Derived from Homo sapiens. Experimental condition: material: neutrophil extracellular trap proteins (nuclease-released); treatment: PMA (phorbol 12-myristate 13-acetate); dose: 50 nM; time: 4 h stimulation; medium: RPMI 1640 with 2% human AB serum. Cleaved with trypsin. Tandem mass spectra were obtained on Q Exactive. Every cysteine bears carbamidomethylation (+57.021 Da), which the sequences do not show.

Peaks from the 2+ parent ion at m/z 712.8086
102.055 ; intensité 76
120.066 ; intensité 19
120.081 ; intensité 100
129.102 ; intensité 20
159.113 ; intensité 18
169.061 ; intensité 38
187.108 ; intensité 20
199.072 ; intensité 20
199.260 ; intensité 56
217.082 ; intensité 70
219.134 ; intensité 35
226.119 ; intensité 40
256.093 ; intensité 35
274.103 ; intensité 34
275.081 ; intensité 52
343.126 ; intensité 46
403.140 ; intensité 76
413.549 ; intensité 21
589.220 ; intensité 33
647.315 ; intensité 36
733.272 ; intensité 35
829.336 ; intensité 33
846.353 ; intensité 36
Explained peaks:
  120.066 y1
  219.134 y2
  275.081 b2
  403.140 b3
  589.220 b4
  733.272 b6
  846.353 b7
  102.055 y1-H2O
  829.336 b7-NH3
  159.113 internal-SV-CO
  187.108 internal-SV
  199.072 internal-SE-H2O
  217.082 internal-SE
  256.093 internal-SEG-H2O
  274.103 internal-SEG
Shortlist:
  CNQWSGLSEGSVT - 0.99
Mods: only the fixed ones
Error: -0.8 ppm
Cleavages seen: 7 of 12
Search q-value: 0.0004
Precursor neutral mass: 1423.603 Da
Order not shown by the fragments: C1-N2, S5-G6, S8-S11